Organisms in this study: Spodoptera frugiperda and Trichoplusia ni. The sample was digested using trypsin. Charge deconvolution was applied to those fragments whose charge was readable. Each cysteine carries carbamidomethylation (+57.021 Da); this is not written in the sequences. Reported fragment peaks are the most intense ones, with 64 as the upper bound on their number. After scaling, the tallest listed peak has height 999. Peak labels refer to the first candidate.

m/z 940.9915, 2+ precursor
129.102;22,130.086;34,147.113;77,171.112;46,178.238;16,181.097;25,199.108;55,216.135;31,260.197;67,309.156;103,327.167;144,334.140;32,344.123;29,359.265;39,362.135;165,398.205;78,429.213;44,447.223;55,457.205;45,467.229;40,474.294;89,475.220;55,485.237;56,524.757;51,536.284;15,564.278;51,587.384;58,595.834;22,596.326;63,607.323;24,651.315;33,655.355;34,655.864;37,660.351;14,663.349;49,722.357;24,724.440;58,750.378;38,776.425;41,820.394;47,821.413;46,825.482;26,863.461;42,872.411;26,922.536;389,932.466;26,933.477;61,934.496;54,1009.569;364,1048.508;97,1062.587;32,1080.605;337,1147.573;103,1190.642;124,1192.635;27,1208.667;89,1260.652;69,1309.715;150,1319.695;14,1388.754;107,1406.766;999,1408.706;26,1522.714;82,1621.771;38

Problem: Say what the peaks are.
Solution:
- 147.113: y1+ +K
- 260.197: y2+ +L
- 359.265: y3+ +V
- 474.294: y4+ +D
- 587.384: y5+ +I
- 724.440: y6+ +H
- 825.482: y7+ +T
- 922.536: y8+ +P
- 1009.569: y9+ +S
- 1080.605: y10+ +A
- 1208.667: y11+ +Q
- 1309.715: y12+ +T
- 655.355: y12++
- 1406.766: y13+ +P
- 362.135: b3+ +(pyro)-QYS
- 475.220: b4+ +L
- 872.411: b8+
- 1522.714: b14+
- 1621.771: b15+ +V
- 129.102: y1-H2O+
- 130.086: y1-NH3+
- 1062.587: y10-H2O+
- 1190.642: y11-H2O+
- 595.834: y11-H2O++
- 596.326: y11-NH3++
- 1388.754: y13-H2O+
- 344.123: b3-H2O+
- 457.205: b4-H2O+
- 334.140: a3+
- 447.223: a4+
- 171.112: internal-PT-CO
- 181.097: internal-PT-H2O
- 199.108: internal-PT
- 309.156: internal-PTQ-H2O
- 327.167: internal-PTQ
- 398.205: internal-PTQA
- 467.229: internal-THID
- 485.237: internal-PTQAS
- 564.278: internal-PTHID
- 663.349: internal-PTHIDV

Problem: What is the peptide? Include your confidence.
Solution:
1. (pyro)-QYSLPTQASPTHIDVLK (secure)